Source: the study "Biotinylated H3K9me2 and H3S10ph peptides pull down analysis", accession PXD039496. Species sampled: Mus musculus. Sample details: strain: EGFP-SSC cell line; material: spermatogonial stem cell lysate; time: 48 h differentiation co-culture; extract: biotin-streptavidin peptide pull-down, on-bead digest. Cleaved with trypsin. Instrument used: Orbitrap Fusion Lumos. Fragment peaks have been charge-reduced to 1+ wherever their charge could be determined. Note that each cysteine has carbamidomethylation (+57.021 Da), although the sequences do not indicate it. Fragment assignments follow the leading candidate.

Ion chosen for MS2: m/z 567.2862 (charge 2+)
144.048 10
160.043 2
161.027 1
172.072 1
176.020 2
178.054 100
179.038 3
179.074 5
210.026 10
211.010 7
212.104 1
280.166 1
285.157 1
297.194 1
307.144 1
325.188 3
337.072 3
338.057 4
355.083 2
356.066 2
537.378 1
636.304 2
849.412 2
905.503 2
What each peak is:
307.144 y2 +CK
636.304 y5 +SIE
849.412 y7 +NV
172.072 b2 +NG
285.157 b3 +L
Best match: NGLNVSIECK
Match confidence: highly likely, 90%
Alternative assignments: none close
Calculated monoisotopic mass: 1132.5547 Da
Explained intensity: 5%
Bonds covered: 4 of 9
Protein match: N-alpha-acetyltransferase 40 (Naa40, Q8VE10)
Location: 51-60
Taxon: Mus musculus
Precursor neutral mass: 1132.558 Da
Residues the ladder does not order: N1-G2, N4-V5, S6-E8, C9-K10